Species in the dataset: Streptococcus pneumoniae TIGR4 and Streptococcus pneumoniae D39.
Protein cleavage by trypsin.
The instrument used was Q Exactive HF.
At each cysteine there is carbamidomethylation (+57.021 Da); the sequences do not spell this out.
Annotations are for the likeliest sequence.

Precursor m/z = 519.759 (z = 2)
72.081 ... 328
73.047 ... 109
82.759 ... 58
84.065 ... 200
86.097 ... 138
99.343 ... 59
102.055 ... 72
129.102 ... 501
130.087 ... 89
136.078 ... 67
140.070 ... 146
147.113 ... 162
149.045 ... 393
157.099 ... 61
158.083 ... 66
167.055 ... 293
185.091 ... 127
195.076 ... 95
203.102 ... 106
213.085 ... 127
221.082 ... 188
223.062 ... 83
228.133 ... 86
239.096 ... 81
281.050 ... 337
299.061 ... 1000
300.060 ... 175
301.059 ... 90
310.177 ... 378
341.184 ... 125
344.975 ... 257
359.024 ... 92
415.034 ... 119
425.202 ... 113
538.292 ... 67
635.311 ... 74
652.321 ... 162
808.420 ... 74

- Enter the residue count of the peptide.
  9 residues in total.

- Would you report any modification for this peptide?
  No.

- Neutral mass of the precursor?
  (m/z − 1.00728) × 2 = 1037.503 Da.

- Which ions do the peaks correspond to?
  147.113 -> y1, 310.177 -> y2, 425.202 -> y3, 538.292 -> y4, 652.321 -> y5, 808.420 -> y7, 129.102 -> y1-H2O, 130.087 -> y1-NH3, 635.311 -> y5-NH3, 213.085 -> b2-H2O, 102.055 -> a1, 203.102 -> a2, 72.081 -> imm. V, 86.097 -> imm. L/I, 136.078 -> imm. Y

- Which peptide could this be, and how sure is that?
  ETGVNLDYK (99%)

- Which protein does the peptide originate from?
  DNA ligase (ligA, Q04KH2, Streptococcus pneumoniae), residues 564 to 572.

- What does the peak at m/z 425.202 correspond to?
  The m/z 425.202 peak is y3, meaning the last 3 residues (DYK), charge 1+.

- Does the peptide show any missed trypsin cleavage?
  No, none.

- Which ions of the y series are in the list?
  y1, y2, y3, y4, y5 and y7.